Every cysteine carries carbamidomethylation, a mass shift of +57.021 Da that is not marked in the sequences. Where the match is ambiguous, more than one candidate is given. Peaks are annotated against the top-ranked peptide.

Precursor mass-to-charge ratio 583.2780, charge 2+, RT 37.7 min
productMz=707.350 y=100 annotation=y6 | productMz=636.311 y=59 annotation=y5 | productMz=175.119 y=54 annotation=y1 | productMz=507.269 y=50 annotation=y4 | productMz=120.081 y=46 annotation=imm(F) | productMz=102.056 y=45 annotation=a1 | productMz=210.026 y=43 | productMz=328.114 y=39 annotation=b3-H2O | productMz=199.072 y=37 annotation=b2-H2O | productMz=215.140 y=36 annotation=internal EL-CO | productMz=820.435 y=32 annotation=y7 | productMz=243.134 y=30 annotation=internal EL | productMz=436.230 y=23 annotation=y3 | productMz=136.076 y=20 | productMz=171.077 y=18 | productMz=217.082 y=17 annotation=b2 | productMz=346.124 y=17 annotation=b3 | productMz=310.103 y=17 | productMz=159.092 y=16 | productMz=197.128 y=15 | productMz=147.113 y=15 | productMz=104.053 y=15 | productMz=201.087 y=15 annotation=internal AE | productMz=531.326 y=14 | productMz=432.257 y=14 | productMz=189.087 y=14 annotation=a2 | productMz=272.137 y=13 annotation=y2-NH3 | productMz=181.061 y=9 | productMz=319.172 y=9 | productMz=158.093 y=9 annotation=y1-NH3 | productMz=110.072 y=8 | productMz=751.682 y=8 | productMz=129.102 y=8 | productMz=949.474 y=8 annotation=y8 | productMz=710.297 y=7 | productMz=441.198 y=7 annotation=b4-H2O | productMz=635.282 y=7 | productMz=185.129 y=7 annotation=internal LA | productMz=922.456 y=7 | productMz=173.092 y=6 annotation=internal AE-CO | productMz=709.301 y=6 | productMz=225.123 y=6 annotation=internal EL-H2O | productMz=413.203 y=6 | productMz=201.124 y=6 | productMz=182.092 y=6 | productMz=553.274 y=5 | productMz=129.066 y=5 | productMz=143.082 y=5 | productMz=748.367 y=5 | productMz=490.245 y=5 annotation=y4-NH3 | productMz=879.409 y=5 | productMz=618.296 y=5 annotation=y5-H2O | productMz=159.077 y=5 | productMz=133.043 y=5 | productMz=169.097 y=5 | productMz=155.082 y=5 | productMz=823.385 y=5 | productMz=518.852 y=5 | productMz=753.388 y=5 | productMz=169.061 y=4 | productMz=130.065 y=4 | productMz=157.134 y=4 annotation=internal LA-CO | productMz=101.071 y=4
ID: ESELAEAFNR 0.99
Modified residues: none; Molecular formula: C49H76N14O19; Explained intensity: 66%; Backbone bonds with an ion: 7 of 9; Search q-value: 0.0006; Neutral mass: 1164.541 Da; Order not shown by the fragments: E1-S2, F8-N9

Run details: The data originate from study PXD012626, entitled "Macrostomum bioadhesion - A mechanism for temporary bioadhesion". The sample derives from Macrostomum lignano. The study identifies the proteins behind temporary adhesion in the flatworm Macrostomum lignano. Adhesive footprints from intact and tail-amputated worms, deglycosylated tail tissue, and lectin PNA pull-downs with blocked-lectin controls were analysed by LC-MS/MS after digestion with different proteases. Sample conditions: strain: DV1; material: tail tissue; extract: deglycosylated. Peptides were generated by digestion with trypsin. Spectra were acquired by HCD fragmentation; the instrument was Q Exactive.